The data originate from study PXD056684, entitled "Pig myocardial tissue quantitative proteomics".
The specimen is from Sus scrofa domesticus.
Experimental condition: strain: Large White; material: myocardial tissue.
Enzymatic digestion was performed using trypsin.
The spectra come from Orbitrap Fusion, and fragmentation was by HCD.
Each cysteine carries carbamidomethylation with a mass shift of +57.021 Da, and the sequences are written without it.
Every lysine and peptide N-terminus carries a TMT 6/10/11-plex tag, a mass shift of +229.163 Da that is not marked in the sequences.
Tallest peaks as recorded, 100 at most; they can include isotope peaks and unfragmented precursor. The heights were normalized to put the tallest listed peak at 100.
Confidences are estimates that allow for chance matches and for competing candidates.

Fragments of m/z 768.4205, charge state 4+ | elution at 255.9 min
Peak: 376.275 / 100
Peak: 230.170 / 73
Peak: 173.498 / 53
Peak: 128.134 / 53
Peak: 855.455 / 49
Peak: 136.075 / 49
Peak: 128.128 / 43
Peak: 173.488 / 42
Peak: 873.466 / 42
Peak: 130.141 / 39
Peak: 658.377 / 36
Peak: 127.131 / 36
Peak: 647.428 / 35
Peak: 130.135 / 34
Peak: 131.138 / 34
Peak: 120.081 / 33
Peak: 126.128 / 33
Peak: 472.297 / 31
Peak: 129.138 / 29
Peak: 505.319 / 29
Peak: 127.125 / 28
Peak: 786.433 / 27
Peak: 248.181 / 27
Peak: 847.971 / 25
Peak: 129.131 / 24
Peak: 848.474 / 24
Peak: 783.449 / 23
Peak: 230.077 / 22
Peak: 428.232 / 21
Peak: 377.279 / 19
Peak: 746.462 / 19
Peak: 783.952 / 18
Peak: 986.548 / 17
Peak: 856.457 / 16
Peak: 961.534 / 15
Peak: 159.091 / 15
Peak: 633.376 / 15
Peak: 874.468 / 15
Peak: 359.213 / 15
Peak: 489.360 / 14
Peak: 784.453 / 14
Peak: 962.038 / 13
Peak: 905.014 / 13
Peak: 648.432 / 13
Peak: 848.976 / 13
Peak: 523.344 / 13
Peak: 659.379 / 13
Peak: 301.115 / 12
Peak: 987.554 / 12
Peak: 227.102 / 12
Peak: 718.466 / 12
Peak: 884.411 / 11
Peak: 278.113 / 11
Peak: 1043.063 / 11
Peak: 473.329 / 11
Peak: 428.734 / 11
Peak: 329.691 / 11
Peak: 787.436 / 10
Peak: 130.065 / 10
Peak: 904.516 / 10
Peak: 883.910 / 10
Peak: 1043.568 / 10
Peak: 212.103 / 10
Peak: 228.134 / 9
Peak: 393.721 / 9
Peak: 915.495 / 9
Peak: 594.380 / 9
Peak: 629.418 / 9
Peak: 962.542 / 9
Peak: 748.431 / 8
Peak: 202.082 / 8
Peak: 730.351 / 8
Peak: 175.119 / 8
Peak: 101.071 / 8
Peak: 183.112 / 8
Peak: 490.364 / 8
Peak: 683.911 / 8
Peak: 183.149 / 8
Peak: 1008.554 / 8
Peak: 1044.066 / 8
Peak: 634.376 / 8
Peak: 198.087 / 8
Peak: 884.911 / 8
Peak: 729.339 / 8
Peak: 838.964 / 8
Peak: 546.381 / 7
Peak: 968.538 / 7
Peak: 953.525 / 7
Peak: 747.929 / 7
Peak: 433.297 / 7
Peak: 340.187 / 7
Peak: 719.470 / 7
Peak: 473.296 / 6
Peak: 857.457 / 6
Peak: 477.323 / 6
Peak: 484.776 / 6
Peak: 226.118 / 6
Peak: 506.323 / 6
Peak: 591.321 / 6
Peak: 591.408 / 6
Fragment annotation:
| m/z | ion |
|---|---|
| 376.275 | y1 +K |
| 505.319 | y2 +E |
| 633.376 | y3 +Q |
| 746.462 | y4 +L |
| 1008.554 | y6 +FD |
| 747.929 | y8++ +EK |
| 783.449 | y9++ +A |
| 847.971 | y10++ +E |
| 904.516 | y11++ +L |
| 961.534 | y12++ +N |
| 1043.063 | y13++ +Y |
| 359.213 | b1 +E |
| 472.297 | b2 +L |
| 658.377 | b3 +W |
| 786.433 | b4 +Q |
| 873.466 | b5 +S |
| 986.548 | b6 +I |
| 838.964 | y10-H2O++ |
| 855.455 | b5-H2O |
| 968.538 | b6-H2O |
| 228.134 | NL internal |
| 278.113 | YN internal |
| 428.232 | LWQ internal |
| 634.376 | EKF internal |
| 101.071 | immonium Q |
| 120.081 | immonium F |
| 136.075 | immonium Y |
| 159.091 | immonium W |
| 230.170 | intact tag |
| 126.128 | reporter |
| 127.125 | reporter |
| 127.131 | reporter |
| 128.128 | reporter |
| 128.134 | reporter |
| 129.131 | reporter |
| 129.138 | reporter |
| 130.135 | reporter |
| 130.141 | reporter |
| 131.138 | reporter |
| 377.279 | y1 isotope |
| 473.296 | b2 isotope |
| 506.323 | y2 isotope |
| 659.379 | b3 isotope |
| 748.431 | y8++ isotope |
| 783.952 | y9++ isotope |
| 784.453 | y9++ 2nd isotope |
| 787.436 | b4 isotope |
| 848.474 | y10++ isotope |
| 848.976 | y10++ 2nd isotope |
| 856.457 | b5-H2O isotope |
| 857.457 | b5-H2O 2nd isotope |
| 874.468 | b5 isotope |
| 905.014 | y11++ isotope |
| 962.038 | y12++ isotope |
| 962.542 | y12++ 2nd isotope |
| 987.554 | b6 isotope |
| 1043.568 | y13++ isotope |
| 1044.066 | y13++ 2nd isotope |
Candidate: ELWQSIYNLEAEKFDLQEK
Certainty: firm, 99%
Next best: none
Modified residues: only the fixed ones
Formula: C133[13C]12H223N28[15N]3O41
Theoretical neutral mass: 3069.6631 Da
Mass error: -3.3 ppm
Explained intensity: 72%
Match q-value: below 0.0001
Source protein: Troponin T, cardiac muscle (Tnnt2, H8WGD3)
Neutral mass: 3069.653 Da